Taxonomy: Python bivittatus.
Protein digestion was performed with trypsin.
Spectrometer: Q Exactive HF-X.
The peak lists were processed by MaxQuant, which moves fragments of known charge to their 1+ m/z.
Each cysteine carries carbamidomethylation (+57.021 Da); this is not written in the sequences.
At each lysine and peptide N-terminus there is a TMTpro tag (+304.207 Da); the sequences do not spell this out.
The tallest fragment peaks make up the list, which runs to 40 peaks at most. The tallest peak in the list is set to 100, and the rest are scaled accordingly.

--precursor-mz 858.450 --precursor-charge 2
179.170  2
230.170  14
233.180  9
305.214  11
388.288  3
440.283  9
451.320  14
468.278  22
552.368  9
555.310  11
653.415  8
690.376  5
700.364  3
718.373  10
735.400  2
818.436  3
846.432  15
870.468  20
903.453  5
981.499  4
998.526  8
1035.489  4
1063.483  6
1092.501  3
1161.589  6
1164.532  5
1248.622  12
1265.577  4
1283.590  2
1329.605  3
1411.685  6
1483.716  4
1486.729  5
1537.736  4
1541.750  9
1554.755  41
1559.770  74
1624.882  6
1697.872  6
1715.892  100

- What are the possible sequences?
  YSYQGCTTK - 0.99

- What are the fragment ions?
  * 451.320 = y1
* 552.368 = y2
* 653.415 = y3
* 870.468 = y5
* 998.526 = y6
* 1161.589 = y7
* 1248.622 = y8
* 468.278 = b1
* 555.310 = b2
* 718.373 = b3
* 846.432 = b4
* 903.453 = b5
* 1063.483 = b6
* 1164.532 = b7
* 1265.577 = b8
* 981.499 = y6-NH3
* 700.364 = b3-H2O
* 440.283 = a1
* 690.376 = a3
* 818.436 = a4
* 1035.489 = a6
* 1715.892 = p
* 305.214 = cleaved tag

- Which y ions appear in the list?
  y1, y2, y3, y5, y6, y7 and y8.

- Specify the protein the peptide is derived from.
  Phospholipase A2 inhibitor and Ly6/PLAUR domain-containing protein-like isoform X1 (LOC103059708, A0A9F2WK46), residues 184 to 192.

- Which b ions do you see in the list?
  b1, b2, b3, b4, b5, b6, b7 and b8.